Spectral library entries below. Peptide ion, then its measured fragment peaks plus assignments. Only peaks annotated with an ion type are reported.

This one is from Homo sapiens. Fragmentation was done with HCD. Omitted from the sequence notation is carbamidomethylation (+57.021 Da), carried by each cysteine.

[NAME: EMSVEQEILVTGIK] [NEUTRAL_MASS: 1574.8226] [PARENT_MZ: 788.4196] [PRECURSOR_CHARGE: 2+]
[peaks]
102.055; 16.3 <a1>
129.102; 18.4 <y1-H2O>
130.086; 16.4 <y1-NH3>
147.112; 33.4 <y1>
159.112; 33.3 <int. SV-CO>
187.107; 16.6 <int. SV>
215.138; 18.7 <int. EI-CO>
229.118; 17.3 <int. VE>
233.095; 47.6 <a2>
243.132; 15.0 <int. EI>
258.108; 16.1 <int. EQ>
261.090; 20.6 <b2>
317.218; 25.8 <y3>
330.110; 46.4 <b3-H2O>
348.120; 24.3 <b3>
418.265; 51.1 <y4>
429.177; 33.2 <b4-H2O>
517.334; 30.8 <y5>
630.417; 47.5 <y6>
743.503; 33.5 <y7>
872.539; 53.1 <y8>
1000.603; 54.2 <y9>
1129.646; 100.0 <y10>
1228.703; 14.5 <y11>
1315.727; 23.0 <y12>
Est. probability: 99%

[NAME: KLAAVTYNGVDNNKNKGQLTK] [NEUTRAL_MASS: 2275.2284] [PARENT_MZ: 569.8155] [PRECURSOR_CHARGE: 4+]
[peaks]
129.102; 31.1 <y1-H2O>
136.076; 100.0 <imm Y>
143.118; 9.1 <int. AV-CO>
147.113; 10.5 <y1>
171.112; 9.7 <int. AV>
215.139; 27.3 <int. LT>
248.160; 9.1 <y2>
384.260; 11.7 <b4>
483.329; 31.9 <b5>
546.325; 10.1 <y5>
566.367; 22.4 <b6-H2O>
572.825; 12.2 <y10^2>
584.376; 40.5 <b6>
621.827; 8.2 <y11-NH3^2>
630.339; 40.6 <y11^2>
679.873; 12.7 <y12^2>
708.384; 55.3 <y13^2>
747.440; 15.1 <b7>
756.893; 28.9 <y14-NH3^2>
765.405; 56.6 <y14^2>
788.465; 7.8 <y7>
838.426; 17.0 <y15-NH3^2>
846.936; 13.8 <y15^2>
888.950; 10.7 <y16-NH3^2>
897.461; 10.2 <y16^2>
918.508; 8.0 <b9>
Est. probability: 99%

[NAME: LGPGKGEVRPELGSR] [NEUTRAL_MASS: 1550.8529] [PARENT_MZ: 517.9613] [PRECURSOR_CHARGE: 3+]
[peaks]
143.118; 8.3 <a2>
171.113; 7.5 <b2>
175.119; 10.5 <y1>
283.177; 7.6 <int. PGK>
432.255; 5.3 <y4>
457.265; 26.9 <y8^2>
461.258; 100.0 <y13^3>
480.264; 86.8 <y14^3>
511.955; 4.4 <precursor-H2O^3>
512.292; 4.6 <precursor-H2O^3 M+1>
550.297; 46.2 <y10^2>
614.344; 17.8 <y11^2>
639.347; 4.7 <b7>
642.855; 49.1 <y12^2>
658.352; 10.7 <y6>
691.381; 30.6 <y13^2>
719.893; 27.8 <y14^2>
Est. probability: 99%